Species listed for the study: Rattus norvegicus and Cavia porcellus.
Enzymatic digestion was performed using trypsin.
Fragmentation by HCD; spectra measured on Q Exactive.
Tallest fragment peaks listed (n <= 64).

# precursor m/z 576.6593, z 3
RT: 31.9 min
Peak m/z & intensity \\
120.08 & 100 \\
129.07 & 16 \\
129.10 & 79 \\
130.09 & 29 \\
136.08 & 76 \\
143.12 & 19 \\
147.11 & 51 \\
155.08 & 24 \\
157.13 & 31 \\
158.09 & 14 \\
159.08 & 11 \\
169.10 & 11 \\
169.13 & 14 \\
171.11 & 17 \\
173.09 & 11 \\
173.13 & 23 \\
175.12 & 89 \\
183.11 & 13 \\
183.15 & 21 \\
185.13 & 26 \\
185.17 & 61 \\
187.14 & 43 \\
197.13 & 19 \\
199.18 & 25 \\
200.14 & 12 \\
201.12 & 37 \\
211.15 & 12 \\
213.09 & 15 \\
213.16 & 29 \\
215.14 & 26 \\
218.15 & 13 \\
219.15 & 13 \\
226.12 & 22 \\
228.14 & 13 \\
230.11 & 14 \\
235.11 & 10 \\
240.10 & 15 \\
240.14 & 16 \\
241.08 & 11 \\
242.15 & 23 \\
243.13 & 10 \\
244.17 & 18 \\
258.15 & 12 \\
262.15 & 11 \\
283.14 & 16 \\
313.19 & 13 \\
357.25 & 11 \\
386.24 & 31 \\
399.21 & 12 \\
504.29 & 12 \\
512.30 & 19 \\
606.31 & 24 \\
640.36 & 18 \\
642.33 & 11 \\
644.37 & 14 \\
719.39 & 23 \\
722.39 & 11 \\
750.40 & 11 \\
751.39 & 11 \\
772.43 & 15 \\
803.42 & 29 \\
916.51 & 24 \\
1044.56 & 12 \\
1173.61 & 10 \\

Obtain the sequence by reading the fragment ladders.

The 3+ precursor ion, m/z 576.6593, has neutral mass 1726.956 Da.

y series from the C-terminal end, starting value H2O + H+ (19.018):
y1 175.12: +156.10 = R
y2 262.15: +87.03 = S
y3 399.21: +137.06 = H
y4 512.30: +113.09 = L/I
y5 640.36: +128.06 = Q
y6 803.42: +163.06 = Y
y7 916.51: +113.09 = L/I
y8 1044.56: +128.05 = Q
y9 1173.61: +129.05 = E
The last y ion falls 554.35 short of MH+, which corresponds to a gap, not read here

Partial sequence: [554.35]EQLYQLHSR. L = Leu or Ile.

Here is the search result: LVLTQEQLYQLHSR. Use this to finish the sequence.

LVLTQ accounts for the 554.35 gap (calc. 554.343).
The whole peptide comes to 1726.937 Da, against 1726.956 measured.

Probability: 99%
Peak assignments:
136.08: Imm-Y
158.09: y1-NH3
175.12: y1
185.17: a2
213.16: b2
262.15: y2
399.21: y3
512.30: y4
640.36: y5
642.33: y10-H2O++
803.42: y6
916.51: y7
1044.56: y8
1173.61: y9